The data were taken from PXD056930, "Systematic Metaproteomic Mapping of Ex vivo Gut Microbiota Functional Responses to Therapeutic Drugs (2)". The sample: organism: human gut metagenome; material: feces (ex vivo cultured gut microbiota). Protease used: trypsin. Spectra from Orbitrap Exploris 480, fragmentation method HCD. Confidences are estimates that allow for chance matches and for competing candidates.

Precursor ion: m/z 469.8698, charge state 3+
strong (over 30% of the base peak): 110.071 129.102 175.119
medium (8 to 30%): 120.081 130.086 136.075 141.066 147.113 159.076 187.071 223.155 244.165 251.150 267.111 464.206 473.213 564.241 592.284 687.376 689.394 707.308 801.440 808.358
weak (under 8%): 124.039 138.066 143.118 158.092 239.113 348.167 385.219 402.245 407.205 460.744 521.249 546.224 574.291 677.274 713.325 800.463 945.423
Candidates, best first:
1. GEFEHTDANTMR 99%
Calculated monoisotopic mass: 1406.5885 Da
Mass error: -0.6 ppm
Intensity explained: 49%
Backbone bonds with an ion: 8 of 11
Stretches of unproven order: G1-E2, F3-E4, T10-M11
Peak annotations:
m/z 110.071: immonium H
m/z 175.119: y1
m/z 159.076: a2
m/z 120.081: immonium F
m/z 808.358: y7
m/z 187.071: b2
m/z 592.284: y5
m/z 473.213: y8++
m/z 464.206: y8-H2O++
m/z 707.308: y6
m/z 158.092: y1-NH3
m/z 521.249: y4
m/z 407.205: y3
m/z 945.423: y8
m/z 239.113: internal HT